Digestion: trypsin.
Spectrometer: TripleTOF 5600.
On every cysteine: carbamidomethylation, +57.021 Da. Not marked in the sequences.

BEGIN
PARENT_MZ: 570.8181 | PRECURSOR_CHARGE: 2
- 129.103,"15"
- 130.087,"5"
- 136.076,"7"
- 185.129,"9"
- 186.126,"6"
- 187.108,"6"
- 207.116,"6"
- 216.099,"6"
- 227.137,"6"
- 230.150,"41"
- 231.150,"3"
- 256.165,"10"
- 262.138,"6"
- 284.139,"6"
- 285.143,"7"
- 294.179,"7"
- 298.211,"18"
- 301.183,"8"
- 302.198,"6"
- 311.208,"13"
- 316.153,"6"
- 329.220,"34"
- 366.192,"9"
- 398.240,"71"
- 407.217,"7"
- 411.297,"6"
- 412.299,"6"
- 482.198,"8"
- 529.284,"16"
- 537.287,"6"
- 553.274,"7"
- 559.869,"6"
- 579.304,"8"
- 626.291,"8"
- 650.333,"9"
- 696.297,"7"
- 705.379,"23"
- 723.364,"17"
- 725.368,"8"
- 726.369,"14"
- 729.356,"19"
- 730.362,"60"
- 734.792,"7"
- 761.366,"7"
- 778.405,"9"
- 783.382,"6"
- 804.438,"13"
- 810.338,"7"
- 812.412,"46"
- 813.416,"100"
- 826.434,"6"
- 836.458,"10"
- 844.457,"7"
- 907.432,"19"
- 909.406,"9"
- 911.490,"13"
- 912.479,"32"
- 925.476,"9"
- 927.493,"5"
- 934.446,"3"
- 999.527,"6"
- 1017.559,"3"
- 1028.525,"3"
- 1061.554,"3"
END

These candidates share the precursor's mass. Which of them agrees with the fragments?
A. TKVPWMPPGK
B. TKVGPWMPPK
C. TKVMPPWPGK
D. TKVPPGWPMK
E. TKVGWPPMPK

Option A, TKVPWMPPGK.

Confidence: 99%
Ions assigned:
y3	301.183
y4	398.240
y5	529.284
y7	812.412
y8	911.490
b2	230.150
b3	329.220
y1-H2O	129.103
y1-NH3	130.087
y2-NH3	187.108
b3-H2O	311.208
b6-H2O	725.368
b6-NH3	726.369